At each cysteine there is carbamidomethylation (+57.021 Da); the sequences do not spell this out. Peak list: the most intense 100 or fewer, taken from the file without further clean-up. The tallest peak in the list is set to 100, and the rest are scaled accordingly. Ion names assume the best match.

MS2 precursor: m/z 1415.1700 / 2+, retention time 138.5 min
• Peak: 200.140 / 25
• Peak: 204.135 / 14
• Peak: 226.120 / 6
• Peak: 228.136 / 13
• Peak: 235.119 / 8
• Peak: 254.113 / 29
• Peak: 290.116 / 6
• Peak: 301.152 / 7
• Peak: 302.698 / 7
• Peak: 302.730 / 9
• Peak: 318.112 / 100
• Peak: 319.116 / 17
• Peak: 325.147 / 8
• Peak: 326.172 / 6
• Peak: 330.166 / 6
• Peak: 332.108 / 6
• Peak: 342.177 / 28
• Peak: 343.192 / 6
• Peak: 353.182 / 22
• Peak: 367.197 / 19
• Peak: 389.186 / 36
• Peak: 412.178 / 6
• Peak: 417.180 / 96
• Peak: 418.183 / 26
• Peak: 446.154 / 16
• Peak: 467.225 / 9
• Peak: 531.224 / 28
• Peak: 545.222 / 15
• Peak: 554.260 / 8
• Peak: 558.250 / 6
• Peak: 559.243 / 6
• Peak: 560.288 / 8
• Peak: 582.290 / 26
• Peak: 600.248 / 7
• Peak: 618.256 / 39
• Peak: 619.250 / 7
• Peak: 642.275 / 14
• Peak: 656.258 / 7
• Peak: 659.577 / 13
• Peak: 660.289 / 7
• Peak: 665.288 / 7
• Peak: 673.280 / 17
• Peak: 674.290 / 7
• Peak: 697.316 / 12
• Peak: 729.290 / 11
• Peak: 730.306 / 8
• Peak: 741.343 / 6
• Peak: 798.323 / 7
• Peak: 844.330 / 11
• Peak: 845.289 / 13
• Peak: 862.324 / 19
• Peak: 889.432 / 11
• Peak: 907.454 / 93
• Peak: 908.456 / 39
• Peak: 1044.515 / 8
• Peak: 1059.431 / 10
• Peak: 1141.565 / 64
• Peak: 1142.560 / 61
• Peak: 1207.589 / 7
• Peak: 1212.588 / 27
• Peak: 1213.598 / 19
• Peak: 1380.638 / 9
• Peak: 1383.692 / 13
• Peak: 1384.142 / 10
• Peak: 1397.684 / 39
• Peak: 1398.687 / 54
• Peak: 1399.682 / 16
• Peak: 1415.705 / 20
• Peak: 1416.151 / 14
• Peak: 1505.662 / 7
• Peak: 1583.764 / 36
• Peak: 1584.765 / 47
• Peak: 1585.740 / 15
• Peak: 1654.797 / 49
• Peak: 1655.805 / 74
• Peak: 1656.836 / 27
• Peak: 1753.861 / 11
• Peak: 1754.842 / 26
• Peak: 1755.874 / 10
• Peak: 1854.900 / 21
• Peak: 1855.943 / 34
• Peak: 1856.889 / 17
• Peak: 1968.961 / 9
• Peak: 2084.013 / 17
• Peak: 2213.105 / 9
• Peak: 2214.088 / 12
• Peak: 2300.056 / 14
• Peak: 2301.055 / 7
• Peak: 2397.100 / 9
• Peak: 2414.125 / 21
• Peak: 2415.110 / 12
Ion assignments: 204.135 = y2 +GK, 367.197 = y3 +Y, 582.290 = y5 +SQ, 697.316 = y6 +D, 907.454 = y8 +PL, 1044.515 = y9 +H, 1141.565 = y10 +P, 1397.684 = y13 +GQA, 1583.764 = y14 +W, 1654.797 = y15 +A, 1753.861 = y16 +V, 1854.900 = y17 +T, 318.112 = b2 +(+42.01)-M(+15.99)Q, 417.180 = b3 +V, 531.224 = b4 +N, 618.256 = b5 +S, 862.324 = b7 +ED, 254.113 = b2-CH4SO, 353.182 = b3-CH4SO, 467.225 = b4-CH4SO, 554.260 = b5-CH4SO, 600.248 = b5-H2O, 729.290 = b6-H2O, 798.323 = b7-CH4SO, 1059.431 = b9-NH3, 290.116 = a2, 389.186 = a3, 200.140 = internal QV-CO, 228.136 = internal QV, 235.119 = internal PH, 301.152 = internal VNS, 326.172 = internal PLD, 330.166 = internal DIT, 332.108 = internal SED, 342.177 = internal QVN, 446.154 = internal NSED, 319.116 = b2 isotope, 418.183 = b3 isotope, 908.456 = y8 isotope, 1142.560 = y10 isotope, 1398.687 = y13 isotope, 1399.682 = y13 2nd isotope, 1584.765 = y14 isotope, 1655.805 = y15 isotope
Assignment: (+42.01)-M(+15.99)QVNSEDITVAWGQAPHPLDSQYGK 99%
PTMs: acetylation on the N-terminus and oxidation on M1; Calculated mass: 2828.3076 Da; Error: +6.3 ppm; Matched intensity: 69%; Backbone bonds with an ion: 17 of 24; Organism: Caenorhabditis elegans; Order not fixed by the main ion series: M1-Q2, E6-D7, G13-A15, P18-L19, S21-Q22, G24-K25

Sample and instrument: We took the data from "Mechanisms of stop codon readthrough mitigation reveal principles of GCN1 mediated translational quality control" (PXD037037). Organisms in this study: Caenorhabditis elegans and Homo sapiens. Proteins were proteolysed with trypsin. Run on Q Exactive HF, fragmented with HCD.